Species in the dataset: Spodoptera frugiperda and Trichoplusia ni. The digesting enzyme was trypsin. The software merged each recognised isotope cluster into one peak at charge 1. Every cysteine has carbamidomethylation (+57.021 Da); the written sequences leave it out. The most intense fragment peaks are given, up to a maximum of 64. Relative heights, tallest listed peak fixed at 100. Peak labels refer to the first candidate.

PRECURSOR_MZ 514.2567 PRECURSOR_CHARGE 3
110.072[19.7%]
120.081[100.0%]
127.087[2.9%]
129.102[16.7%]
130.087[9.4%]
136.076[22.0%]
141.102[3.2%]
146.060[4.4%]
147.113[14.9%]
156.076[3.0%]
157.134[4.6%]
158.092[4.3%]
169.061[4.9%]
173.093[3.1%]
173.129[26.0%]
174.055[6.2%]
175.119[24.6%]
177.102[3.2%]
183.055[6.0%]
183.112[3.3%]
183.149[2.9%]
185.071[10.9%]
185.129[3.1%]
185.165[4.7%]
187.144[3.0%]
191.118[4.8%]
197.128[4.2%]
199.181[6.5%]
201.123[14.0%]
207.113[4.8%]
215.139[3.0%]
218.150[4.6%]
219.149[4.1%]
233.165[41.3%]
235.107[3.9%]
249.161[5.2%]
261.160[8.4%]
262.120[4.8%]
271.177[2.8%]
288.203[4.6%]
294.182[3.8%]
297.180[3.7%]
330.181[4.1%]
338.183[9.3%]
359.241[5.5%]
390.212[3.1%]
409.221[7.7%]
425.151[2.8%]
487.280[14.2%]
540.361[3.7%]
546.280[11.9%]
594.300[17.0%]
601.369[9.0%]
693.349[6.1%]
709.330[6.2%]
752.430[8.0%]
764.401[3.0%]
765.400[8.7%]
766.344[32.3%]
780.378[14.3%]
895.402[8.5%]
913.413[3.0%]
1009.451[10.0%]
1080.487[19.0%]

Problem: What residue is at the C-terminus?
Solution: Arginine (R)

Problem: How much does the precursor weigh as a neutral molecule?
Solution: Neutral mass: 1539.748 Da; formula: (m/z − 1.00728) × 3.

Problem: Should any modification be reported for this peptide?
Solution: No, none.

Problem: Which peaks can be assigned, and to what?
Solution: 175.12 [y1 +R], 338.18 [y2 +Y], 409.22 [y3 +A], 546.28 [y4 +H], 693.35 [y5 +F], 780.38 [y6 +S], 895.40 [y7 +D], 1009.45 [y8 +N], 1080.49 [y9 +A], 261.16 [b2 +IF], 158.09 [y1-NH3], 330.18 [b3-H2O], 233.17 [a2], 157.13 [internal LA-CO], 173.13 [internal SL-CO], 183.11 [internal SL-H2O], 185.13 [internal LA], 201.12 [internal SL], 207.11 [internal FS-CO], 235.11 [internal FS], 110.07 [immonium H], 120.08 [immonium F], 136.08 [immonium Y]

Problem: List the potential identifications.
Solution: IFSLANDSFHAYR
Assignment confidence: almost certain, 99%